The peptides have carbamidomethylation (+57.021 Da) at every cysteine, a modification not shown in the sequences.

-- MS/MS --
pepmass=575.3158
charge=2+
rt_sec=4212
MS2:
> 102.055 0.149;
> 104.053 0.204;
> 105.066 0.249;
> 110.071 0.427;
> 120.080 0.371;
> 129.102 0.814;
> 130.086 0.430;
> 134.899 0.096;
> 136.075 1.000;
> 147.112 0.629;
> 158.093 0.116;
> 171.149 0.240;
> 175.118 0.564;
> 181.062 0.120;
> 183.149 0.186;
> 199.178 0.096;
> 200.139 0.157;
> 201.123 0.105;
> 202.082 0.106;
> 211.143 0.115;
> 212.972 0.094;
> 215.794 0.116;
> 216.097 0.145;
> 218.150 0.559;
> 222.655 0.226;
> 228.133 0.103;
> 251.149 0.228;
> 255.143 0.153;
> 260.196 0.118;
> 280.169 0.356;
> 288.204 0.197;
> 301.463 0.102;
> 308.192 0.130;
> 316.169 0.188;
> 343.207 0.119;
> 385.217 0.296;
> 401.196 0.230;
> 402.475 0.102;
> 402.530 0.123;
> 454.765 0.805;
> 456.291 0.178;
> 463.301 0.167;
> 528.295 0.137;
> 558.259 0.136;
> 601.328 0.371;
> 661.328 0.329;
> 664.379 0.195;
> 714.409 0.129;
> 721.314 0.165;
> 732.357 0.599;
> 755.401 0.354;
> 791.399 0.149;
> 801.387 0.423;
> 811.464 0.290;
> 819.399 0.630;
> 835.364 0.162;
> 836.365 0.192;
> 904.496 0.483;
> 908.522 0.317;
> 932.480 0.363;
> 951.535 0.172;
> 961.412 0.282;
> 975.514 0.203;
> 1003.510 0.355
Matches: {"RIDFEASLAK": "99%"}
Modified residues: none; Residues whose order the peaks leave open: R1-D3, F4-E5
Ion assignments: y_1 = 147.112, y_2 = 218.150, b_3 = 385.217, b_5 = 661.328, b_6 = 732.357, b_7 = 819.399, b_8 = 932.480, b_9 = 1003.510, y_1-H2O = 129.102, y_1-NH3 = 130.086, y_2-H2O = 200.139, y_2-NH3 = 201.123, y_9-H2O = 975.514, b_7-H2O = 801.387, b_7-H2O^2 = 401.196, a_7 = 791.399, E immonium = 102.055, F immonium = 120.080

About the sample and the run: The biological source of the sample is Sus scrofa domesticus. Proteins were digested with trypsin. Fragmentation: HCD; instrument: Q Exactive HF.